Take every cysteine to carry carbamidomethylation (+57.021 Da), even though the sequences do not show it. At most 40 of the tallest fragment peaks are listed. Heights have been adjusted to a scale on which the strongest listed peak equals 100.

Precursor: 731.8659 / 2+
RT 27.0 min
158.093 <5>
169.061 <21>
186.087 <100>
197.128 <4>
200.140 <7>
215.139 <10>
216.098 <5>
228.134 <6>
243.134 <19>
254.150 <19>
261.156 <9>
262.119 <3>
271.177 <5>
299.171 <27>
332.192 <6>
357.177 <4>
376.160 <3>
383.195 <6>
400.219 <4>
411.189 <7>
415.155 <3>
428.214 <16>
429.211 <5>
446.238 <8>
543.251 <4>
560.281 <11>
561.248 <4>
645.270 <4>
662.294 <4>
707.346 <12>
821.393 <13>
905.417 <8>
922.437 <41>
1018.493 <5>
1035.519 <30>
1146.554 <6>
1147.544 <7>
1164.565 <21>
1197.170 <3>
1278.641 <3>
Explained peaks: 261.156 y2, 332.192 y3, 446.238 y4, 560.281 y5, 707.346 y6, 821.393 y7, 922.437 y8, 1035.519 y9, 1164.565 y10, 186.087 b2, 299.171 b3, 428.214 b4, 429.211 y4-NH3, 543.251 y5-NH3, 905.417 y8-NH3, 1018.493 y9-NH3, 1146.554 y10-H2O, 1147.544 y10-NH3, 169.061 b2-NH3, 411.189 b4-NH3, 158.093 a2, 271.177 a3, 400.219 a4, 197.128 int IT-H2O, 200.140 int NI-CO, 215.139 int IT, 216.098 int TN, 228.134 int NI, 243.134 int IE, 262.119 int NF, 357.177 int NIE, 376.160 int NFN
Match: ANIEITNFNNANK
Conf.: 99%
Formula: C62H99N19O22 | Monoisotopic mass: 1461.7212 Da | Intensity explained: 90% | Cleavages seen: 10 of 12 | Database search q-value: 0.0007

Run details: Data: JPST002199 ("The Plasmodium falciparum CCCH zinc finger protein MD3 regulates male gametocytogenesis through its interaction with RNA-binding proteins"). The sample: organism: Plasmodium falciparum. The enzyme used for digestion was trypsin. Fragmentation mode: HCD.